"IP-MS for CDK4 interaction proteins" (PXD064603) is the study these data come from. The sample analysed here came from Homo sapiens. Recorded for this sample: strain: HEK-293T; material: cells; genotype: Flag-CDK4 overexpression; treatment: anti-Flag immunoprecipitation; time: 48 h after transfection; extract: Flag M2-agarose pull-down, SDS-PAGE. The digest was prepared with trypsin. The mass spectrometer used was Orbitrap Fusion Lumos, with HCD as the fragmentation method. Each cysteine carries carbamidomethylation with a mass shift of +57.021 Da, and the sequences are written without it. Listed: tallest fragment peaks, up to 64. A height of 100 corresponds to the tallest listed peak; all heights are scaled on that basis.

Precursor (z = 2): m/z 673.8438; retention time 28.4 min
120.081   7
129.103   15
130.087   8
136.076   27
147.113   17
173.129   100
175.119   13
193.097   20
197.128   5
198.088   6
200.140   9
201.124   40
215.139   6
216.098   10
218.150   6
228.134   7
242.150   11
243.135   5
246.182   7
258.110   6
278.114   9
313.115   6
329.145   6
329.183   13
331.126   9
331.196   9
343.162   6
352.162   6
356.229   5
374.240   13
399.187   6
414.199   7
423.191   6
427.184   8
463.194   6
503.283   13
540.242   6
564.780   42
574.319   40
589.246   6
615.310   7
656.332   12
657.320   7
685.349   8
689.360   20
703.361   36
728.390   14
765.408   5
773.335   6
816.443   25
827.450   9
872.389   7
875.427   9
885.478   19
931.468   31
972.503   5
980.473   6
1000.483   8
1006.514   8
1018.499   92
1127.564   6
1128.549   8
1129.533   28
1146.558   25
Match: SLQSDLEAEQVK - 99%
Chemical formula: C56H95N15O23
Theoretical neutral mass: 1345.6725 Da
From protein: Utrophin (UTRN, P46939)
Neutral mass: 1345.673 Da
Order not shown by the fragments: S1-L2
Matched peaks: y1 +K 147.113; y2 +V 246.182; y3 +Q 374.240; y4 +E 503.283; y5 +A 574.319; y6 +E 703.361; y7 +L 816.443; y8 +D 931.468; y9 +S 1018.499; y10 +Q 1146.558; b2 +SL 201.124; b3 +Q 329.183; y1-H2O 129.103; y1-NH3 130.087; y3-H2O 356.229; y6-H2O 685.349; y9-H2O 1000.483; y10-H2O 1128.549; y10-NH3 1129.533; y10-H2O 2+ 564.780; b4-NH3 399.187; a2 173.129; QS-H2O internal 198.088; QV-CO internal 200.140; LE-CO internal 215.139; QS internal 216.098; QV internal 228.134; LQ internal 242.150; LE internal 243.135; EQ internal 258.110; QSD-H2O internal 313.115; AEQ internal 329.145; QSD internal 331.126